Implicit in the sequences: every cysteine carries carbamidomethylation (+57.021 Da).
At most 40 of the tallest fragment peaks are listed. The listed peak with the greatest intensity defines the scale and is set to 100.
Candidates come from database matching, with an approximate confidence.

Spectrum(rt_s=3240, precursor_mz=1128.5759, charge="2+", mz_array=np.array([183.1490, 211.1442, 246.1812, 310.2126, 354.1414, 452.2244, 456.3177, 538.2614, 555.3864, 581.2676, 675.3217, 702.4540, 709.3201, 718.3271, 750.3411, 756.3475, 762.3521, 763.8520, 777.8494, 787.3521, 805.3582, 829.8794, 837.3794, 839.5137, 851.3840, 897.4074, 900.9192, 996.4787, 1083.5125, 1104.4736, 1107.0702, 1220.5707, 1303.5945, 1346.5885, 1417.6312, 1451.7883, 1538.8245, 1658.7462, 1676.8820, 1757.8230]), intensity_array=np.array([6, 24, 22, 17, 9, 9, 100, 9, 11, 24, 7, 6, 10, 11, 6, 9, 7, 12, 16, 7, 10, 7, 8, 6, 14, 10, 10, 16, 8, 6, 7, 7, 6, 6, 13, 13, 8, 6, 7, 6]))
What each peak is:
y(2): 246.1812
y(4): 456.3177
y(5): 555.3864
y(6): 702.4540
y(7): 839.5137
y(13): 1451.7883
y(14): 1538.8245
b(4): 452.2244
b(5): 581.2676
b(6): 718.3271
b(7): 805.3582
b(10): 1104.4736
b(12): 1346.5885
b(13): 1417.6312
b(13)²⁺: 709.3201
b(14)²⁺: 777.8494
b(15)²⁺: 851.3840
b(16)²⁺: 900.9192
b(7)-H2O: 787.3521
PL-CO internal: 183.1490
PL internal: 211.1442
VPL internal: 310.2126
SHE internal: 354.1414
Match: [Carbamyl]-AISHEHSPSDLEAHFVPLVK, near certain, 99%
Elemental formula: C101H154N28O31; Intensity explained: 72%; Bonds covered: 11 of 19; Species: Homo sapiens; Observed mass: 2255.137 Da

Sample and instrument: Species sampled: Homo sapiens. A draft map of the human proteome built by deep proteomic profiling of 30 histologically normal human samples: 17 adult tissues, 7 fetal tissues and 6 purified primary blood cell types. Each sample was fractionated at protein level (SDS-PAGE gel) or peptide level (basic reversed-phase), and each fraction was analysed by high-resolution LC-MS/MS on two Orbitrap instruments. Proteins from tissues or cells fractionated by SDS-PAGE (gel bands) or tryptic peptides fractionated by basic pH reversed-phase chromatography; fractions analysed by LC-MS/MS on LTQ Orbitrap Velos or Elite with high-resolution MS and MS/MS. Sample details: clinical group: histologically normal; time: adult; material: CD4+ T cells; extract: basic reversed-phase peptide fractionation; method: basic reversed-phase fractionation, LTQ Orbitrap Elite; fraction: 12. Proteins were subjected to digestion with trypsin. Acquired with HCD fragmentation.